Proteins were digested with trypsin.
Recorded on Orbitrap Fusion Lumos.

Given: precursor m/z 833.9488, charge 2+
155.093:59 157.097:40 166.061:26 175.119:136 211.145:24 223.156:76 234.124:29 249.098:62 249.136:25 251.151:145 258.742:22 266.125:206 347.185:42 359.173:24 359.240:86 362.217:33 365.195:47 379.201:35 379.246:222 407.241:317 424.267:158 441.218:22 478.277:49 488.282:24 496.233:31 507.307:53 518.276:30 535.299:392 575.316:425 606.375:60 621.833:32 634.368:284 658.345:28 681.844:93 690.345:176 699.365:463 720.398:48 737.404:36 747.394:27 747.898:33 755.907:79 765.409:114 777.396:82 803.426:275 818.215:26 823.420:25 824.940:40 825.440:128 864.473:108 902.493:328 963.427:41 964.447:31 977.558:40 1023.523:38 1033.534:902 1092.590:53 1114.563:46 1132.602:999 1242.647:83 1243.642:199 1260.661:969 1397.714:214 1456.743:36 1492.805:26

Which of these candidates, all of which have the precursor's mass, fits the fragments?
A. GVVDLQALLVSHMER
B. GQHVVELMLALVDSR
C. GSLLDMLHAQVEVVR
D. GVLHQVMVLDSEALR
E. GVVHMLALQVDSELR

Option: D; peptide: GVLHQVMVLDSEALR. Matched b and y ions per candidate: 4 for A, 2 for B, 2 for C, 21 for D and 5 for E.

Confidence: almost certain, 99%
Identified fragments: 175.119 [y(1) +R], 359.240 [y(3) +AL], 488.282 [y(4) +E], 575.316 [y(5) +S], 690.345 [y(6) +D], 803.426 [y(7) +L], 902.493 [y(8) +V], 1033.534 [y(9) +M], 1132.602 [y(10) +V], 1260.661 [y(11) +Q], 1397.714 [y(12) +H], 699.365 [y(12)(2+)], 755.907 [y(13)(2+) +L], 157.097 [b(2) +GV], 407.241 [b(4) +LH], 535.299 [b(5) +Q], 634.368 [b(6) +V], 765.409 [b(7) +M], 864.473 [b(8) +V], 977.558 [b(9) +L], 1092.590 [b(10) +D], 1242.647 [y(11)-H2O], 1243.642 [y(11)-NH3], 621.833 [y(11)-H2O(2+)], 518.276 [b(5)-NH3], 747.394 [b(7)-H2O], 681.844 [b(13)-NH3(2+)], 379.246 [a(4)], 507.307 [a(5)], 606.375 [a(6)], 824.940 [precursor-H2O(2+)], 825.440 [precursor-NH3(2+)], 223.156 [int LH-CO], 251.151 [int LH], 266.125 [int HQ], 359.173 [int QVM], 365.195 [int HQV], 478.277 [int VLHQ], 496.233 [int HQVM]